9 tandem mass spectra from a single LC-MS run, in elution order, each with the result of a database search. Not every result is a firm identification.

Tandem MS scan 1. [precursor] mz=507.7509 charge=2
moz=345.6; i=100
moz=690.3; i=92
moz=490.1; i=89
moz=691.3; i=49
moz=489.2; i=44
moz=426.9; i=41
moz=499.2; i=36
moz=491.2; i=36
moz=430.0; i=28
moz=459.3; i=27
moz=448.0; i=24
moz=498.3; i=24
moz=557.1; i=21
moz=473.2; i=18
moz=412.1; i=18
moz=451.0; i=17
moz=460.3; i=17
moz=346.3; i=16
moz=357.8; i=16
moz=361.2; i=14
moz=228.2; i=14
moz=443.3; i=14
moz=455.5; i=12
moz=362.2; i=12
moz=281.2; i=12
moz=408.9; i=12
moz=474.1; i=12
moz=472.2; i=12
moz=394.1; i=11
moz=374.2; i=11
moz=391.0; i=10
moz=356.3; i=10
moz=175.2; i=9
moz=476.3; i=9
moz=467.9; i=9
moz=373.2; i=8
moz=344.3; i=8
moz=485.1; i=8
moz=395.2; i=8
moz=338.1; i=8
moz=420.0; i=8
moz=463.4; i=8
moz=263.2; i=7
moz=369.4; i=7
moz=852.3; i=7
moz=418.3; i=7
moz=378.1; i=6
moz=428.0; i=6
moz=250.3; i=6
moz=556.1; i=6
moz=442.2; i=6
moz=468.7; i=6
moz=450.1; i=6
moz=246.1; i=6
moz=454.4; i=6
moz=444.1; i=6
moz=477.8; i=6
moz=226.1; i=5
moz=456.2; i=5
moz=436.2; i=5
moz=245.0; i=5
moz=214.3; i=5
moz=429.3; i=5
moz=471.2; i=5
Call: NLQAEYDR[Label:13C(6)]
Match confidence: 0.35
Next best: anything else, probability 0.65
Matched peaks: 228.2: b2, 338.1: b3-18, 356.3: b3, 451.0: y7(2+), 459.3: y3, 499.2: precursor-18(2+)

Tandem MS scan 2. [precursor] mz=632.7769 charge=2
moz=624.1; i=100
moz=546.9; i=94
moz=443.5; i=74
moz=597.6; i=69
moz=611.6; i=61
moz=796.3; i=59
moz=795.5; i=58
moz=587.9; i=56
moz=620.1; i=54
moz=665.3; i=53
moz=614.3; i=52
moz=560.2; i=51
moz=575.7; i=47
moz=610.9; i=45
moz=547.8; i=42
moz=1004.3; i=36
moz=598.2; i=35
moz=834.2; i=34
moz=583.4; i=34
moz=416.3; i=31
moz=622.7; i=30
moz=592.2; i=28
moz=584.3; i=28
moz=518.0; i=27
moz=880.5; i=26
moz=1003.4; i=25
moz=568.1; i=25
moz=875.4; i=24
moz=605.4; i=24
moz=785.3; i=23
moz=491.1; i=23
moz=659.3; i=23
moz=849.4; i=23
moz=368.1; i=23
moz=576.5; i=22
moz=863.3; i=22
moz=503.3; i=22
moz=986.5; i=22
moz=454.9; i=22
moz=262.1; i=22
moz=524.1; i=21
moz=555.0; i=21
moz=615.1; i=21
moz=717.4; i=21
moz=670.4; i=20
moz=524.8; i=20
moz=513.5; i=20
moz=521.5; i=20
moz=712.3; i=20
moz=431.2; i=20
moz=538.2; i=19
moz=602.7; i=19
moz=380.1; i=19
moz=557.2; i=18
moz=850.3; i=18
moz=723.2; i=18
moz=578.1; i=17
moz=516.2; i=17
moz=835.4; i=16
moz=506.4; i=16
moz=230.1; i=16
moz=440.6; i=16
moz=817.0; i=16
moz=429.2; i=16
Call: NM[Oxidation]QDTVEDYK[Label:13C(6)]
Match confidence: 0.99
Matched peaks: 262.1: b2, 431.2: y3, 560.2: y4, 575.7: y9(2+), 624.1: precursor-18(2+), 659.3: y5, 834.2: b7, 835.4: b7 isotope, 875.4: y7, 1003.4: y8

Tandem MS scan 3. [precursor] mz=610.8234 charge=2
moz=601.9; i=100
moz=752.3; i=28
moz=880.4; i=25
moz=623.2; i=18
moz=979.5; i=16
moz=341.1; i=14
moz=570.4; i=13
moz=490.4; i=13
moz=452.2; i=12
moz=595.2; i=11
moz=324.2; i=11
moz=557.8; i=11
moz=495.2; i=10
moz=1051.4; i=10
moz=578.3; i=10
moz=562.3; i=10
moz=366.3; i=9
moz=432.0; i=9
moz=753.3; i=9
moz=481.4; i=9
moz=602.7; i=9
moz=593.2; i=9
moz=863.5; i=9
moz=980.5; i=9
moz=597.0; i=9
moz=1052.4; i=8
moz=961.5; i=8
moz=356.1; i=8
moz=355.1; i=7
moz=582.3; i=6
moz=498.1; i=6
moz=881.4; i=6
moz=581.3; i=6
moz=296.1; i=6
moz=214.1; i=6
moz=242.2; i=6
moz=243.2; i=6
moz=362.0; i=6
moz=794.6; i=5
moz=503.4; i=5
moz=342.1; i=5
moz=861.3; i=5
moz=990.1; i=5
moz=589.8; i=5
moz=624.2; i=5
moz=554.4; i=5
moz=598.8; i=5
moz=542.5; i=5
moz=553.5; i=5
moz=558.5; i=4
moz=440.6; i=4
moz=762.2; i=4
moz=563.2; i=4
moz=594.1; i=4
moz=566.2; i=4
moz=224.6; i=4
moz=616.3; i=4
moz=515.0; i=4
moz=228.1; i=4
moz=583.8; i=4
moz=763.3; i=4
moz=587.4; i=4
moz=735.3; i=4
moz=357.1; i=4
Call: unknown

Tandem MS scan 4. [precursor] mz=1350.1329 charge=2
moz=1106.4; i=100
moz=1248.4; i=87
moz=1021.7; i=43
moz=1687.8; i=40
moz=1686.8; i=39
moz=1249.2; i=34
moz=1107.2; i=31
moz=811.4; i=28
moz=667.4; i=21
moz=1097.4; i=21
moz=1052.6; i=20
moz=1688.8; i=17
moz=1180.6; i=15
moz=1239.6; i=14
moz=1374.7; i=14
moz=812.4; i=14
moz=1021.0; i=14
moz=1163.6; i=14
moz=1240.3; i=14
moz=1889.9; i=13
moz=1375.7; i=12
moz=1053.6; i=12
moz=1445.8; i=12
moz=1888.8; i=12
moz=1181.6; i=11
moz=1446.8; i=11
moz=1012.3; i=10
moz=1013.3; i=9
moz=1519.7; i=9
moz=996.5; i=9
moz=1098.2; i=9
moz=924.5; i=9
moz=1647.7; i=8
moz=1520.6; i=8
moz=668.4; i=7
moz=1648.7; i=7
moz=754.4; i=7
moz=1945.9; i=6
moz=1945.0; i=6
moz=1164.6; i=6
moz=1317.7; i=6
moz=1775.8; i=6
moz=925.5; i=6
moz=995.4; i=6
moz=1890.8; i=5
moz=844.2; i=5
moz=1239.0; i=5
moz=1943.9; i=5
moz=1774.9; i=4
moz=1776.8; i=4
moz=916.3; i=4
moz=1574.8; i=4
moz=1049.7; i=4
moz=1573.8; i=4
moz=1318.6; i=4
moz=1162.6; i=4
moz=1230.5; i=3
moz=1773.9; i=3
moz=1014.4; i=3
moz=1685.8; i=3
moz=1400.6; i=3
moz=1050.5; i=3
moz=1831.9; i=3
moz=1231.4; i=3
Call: GFP[Oxidation]GNP[Oxidation]GPP[Oxidation]GSP[Oxidation]GAAGHQGAIGSP[Oxidation]GPAGPR
Match confidence: 0.65
Next best: anything else, probability 0.35
Matched peaks: 667.4: y7, 668.4: y7 isotope, 754.4: y8, 811.4: y9, 812.4: y9 isotope, 924.5: y10, 925.5: y10 isotope, 996.5: b11-17, 1021.0: y23(2+), 1049.7: y24(2+), 1052.6: y12, 1053.6: y12 isotope, 1106.4: y25(2+), 1162.6: y13-18, 1180.6: y13, 1181.6: y13 isotope, 1248.4: y28(2+), 1317.7: y14, 1318.6: y14 isotope, 1374.7: y15, 1375.7: y15 isotope, 1445.8: y16, 1446.8: y16 isotope, 1519.7: b17, 1520.6: b17 isotope, 1573.8: y18, 1574.8: y18 isotope, 1647.7: b18, 1648.7: b18 isotope, 1686.8: y19, 1687.8: y19 isotope, 1773.9: y20, 1774.9: y20 isotope, 1775.8: b20, 1776.8: b20 isotope, 1888.8: b21, 1889.9: b21 isotope, 1943.9: y22, 1945.0: y22 isotope

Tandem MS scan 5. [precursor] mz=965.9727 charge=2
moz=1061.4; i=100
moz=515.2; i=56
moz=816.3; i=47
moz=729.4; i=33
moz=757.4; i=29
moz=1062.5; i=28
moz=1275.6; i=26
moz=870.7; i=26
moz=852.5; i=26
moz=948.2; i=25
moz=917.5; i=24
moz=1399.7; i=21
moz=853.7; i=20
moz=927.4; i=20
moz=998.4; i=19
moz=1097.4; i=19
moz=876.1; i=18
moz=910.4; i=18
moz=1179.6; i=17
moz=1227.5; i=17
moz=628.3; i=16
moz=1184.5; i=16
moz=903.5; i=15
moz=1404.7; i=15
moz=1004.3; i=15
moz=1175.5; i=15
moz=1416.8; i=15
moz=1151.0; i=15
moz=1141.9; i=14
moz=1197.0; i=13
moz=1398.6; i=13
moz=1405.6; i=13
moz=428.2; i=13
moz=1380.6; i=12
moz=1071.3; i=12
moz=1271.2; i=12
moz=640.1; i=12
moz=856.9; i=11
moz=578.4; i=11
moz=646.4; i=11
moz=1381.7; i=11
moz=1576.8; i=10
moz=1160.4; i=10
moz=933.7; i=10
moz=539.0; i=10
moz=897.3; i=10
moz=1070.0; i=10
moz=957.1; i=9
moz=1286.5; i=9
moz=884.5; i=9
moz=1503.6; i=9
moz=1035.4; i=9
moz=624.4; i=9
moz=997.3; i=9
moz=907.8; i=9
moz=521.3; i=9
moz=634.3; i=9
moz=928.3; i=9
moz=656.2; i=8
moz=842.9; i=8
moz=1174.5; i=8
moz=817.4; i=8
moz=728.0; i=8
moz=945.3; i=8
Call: NLEAVETLGSTSTIC[Carbamidomethyl]SDK[Label:13C(6)]
Match confidence: 0.99
Matched peaks: 428.2: b4, 515.2: y4, 628.3: y5, 656.2: b6, 729.4: y6, 757.4: b7, 816.3: y7, 817.4: y7 isotope, 852.5: b8-18, 910.4: b9-17, 917.5: y8, 927.4: b9, 928.3: b9 isotope, 957.1: precursor-18(2+), 1004.3: y9, 1061.4: y10, 1062.5: y10 isotope, 1174.5: y11, 1184.5: b12-18, 1275.6: y12, 1286.5: b13-17, 1398.6: b14-18, 1399.7: b14-17, 1404.7: y13, 1405.6: y13 isotope, 1416.8: b14, 1503.6: y14, 1576.8: b15

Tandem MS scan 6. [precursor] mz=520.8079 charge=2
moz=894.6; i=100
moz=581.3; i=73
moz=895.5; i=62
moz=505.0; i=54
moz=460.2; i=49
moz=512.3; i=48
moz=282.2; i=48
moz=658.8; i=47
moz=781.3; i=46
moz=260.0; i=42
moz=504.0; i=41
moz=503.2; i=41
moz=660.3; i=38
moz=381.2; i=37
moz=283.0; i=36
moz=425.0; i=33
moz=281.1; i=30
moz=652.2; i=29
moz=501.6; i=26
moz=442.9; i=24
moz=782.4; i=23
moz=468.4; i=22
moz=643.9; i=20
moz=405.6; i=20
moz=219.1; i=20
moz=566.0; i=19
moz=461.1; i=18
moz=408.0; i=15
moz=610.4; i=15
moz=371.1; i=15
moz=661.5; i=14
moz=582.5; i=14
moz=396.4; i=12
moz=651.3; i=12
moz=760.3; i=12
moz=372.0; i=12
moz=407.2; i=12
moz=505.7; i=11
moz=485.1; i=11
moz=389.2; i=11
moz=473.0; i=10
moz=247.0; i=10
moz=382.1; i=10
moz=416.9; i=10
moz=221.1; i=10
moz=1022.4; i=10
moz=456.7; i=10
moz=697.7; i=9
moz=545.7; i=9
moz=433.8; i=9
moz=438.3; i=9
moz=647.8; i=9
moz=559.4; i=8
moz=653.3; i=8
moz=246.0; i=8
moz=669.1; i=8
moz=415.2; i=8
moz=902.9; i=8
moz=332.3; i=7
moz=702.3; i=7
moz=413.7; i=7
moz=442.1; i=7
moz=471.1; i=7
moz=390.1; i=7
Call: K[Label:13C(6)]FVSLAELQ
Match confidence: 0.99
Matched peaks: 260.0: y2, 282.2: b2, 381.2: b3, 382.1: b3 isotope, 389.2: y3, 442.1: y4-18, 460.2: y4, 461.1: y4 isotope, 468.4: b4, 581.3: b5, 582.5: b5 isotope, 652.2: b6, 653.3: b6 isotope, 660.3: y6, 661.5: y6 isotope, 781.3: b7, 782.4: b7 isotope, 894.6: b8, 895.5: b8 isotope

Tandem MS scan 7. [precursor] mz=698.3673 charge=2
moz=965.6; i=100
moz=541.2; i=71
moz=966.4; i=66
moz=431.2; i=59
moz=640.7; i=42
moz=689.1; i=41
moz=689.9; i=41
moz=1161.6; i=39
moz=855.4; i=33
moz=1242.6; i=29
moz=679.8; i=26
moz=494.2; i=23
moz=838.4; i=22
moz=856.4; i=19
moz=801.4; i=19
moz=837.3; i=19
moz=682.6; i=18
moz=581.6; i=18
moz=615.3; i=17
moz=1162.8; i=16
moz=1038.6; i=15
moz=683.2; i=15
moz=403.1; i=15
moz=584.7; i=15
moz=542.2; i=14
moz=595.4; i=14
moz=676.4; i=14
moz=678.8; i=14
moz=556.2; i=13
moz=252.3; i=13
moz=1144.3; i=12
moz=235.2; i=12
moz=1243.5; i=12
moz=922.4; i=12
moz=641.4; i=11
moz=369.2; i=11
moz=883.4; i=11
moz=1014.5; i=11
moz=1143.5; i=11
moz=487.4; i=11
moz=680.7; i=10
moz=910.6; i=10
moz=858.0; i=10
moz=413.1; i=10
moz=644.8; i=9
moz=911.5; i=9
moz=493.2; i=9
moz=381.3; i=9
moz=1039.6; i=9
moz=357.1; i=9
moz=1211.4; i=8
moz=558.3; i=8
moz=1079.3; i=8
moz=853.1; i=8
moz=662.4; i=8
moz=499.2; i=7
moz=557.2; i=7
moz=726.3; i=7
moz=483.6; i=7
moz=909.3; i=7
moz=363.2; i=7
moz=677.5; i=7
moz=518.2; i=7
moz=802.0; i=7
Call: M[Oxidation]SPVPDLVPGSFK[Label:13C(6)]
Match confidence: 0.65
Next best: anything else, probability 0.35
Matched peaks: 235.2: b2, 369.2: y3-18, 403.1: a4, 413.1: b4-18, 431.2: b4, 483.6: y9(2+), 541.2: y5, 542.2: y5 isotope, 581.6: y11(2+), 615.3: a6, 689.1: precursor-18(2+), 855.4: b8, 856.4: b8 isotope, 965.6: y9, 966.4: y9 isotope, 1161.6: y11, 1162.8: y11 isotope

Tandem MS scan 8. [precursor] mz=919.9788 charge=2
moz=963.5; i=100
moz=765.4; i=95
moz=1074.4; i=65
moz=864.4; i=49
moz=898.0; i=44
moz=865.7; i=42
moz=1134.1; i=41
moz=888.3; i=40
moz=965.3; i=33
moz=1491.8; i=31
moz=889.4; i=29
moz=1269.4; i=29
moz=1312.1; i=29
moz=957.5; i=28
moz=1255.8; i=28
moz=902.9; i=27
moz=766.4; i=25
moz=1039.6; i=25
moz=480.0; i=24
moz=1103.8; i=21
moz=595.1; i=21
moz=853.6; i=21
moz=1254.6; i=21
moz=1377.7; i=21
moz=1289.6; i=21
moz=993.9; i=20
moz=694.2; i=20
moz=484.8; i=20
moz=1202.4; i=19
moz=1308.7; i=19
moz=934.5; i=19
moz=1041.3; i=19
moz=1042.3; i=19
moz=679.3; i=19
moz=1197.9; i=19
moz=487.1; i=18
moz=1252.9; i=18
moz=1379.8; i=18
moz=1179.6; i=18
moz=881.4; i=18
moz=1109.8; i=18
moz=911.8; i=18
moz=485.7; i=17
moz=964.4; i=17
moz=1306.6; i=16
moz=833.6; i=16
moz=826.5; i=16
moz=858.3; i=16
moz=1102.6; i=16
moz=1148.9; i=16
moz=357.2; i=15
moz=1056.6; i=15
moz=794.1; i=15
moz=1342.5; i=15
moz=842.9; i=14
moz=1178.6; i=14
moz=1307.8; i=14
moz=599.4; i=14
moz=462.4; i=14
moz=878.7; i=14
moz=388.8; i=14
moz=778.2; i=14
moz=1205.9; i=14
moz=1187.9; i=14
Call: M[Oxidation]SINAEDVVVGDLVEVK[Label:13C(6)]
Match confidence: 0.80
Next best: anything else, probability 0.20
Matched peaks: 765.4: y7, 766.4: y7 isotope, 858.3: b8-18, 864.4: y8, 963.5: y9, 964.4: y9 isotope, 1074.4: b10, 1289.6: y12-17, 1306.6: y12, 1342.5: b13-17, 1377.7: y13, 1491.8: y14

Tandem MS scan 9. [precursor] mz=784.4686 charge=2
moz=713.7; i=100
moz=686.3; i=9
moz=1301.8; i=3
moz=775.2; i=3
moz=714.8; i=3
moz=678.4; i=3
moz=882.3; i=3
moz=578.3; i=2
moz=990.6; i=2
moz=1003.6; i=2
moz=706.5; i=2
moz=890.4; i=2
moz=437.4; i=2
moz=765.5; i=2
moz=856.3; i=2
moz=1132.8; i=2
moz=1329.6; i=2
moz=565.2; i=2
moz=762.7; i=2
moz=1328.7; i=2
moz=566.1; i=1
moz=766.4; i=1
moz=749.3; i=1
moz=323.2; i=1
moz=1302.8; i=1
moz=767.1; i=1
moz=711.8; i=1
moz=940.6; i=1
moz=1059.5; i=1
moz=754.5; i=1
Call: AAPPQLQALLQAVNK[Label:13C(6)]
Match confidence: 0.99
Matched peaks: 578.3: b6, 678.4: y6, 713.7: y13(2+), 775.2: precursor-18(2+), 1003.6: b10, 1301.8: b13, 1302.8: b13 isotope

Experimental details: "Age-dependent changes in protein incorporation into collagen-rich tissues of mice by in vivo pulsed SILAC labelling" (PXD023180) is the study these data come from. Sample from Mus musculus. Sample details: treatment: pulsed SILAC heavy lysine diet. Protease used: trypsin. The technique used to fragment the peptides was CID. Fragment m/z values are accurate only to about 0.5.